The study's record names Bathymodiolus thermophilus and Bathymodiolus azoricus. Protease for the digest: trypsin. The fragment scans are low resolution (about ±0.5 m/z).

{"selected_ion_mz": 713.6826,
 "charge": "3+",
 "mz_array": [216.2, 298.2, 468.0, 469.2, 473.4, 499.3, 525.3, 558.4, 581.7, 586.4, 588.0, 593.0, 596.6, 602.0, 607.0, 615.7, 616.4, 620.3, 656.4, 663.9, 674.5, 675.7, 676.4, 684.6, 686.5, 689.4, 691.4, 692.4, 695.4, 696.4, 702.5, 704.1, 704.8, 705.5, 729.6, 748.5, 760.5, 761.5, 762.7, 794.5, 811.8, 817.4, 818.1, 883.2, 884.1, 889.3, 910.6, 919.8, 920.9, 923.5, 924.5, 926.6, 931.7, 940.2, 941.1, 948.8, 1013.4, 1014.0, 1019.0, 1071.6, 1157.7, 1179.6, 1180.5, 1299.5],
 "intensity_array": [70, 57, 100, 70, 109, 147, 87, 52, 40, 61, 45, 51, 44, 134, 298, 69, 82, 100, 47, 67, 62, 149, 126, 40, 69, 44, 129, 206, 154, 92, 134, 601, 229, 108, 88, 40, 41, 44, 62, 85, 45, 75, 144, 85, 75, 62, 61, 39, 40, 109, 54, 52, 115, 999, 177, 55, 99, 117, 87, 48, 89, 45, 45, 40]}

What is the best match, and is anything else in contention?
IM[Oxidation]NMNIGFSKEEINQAQR
Certainty: 95%
Other contenders: IMNM[Oxidation]NIGFSKEEINQAQR 5%
These differ only in where the modification sits.

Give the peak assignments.
616.4 (y5), 729.6 (y6 +I), 558.4 (y9^2 +KEE), 602.0 (y10^2 +S), 675.7 (y11^2 +F), 704.1 (y12^2 +G), 760.5 (y13^2 +I), 817.4 (y14^2 +N), 883.2 (y15^2 +M), 940.2 (y16^2 +N), 1013.4 (y17^2 +M[Oxidation]), 676.4 (y17^3), 620.3 (b5)

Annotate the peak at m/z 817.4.
m/z 817.4 is assigned as y14^2, that is, the last 14 residues (NIGFSKEEINQAQR), charge 2+.

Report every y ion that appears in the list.
y5, y6, y9, y10, y11, y12, y13, y14, y15, y16 and y17.

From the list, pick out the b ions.
b5.

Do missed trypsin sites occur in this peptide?
The chain stayed uncut after K10, which makes 1.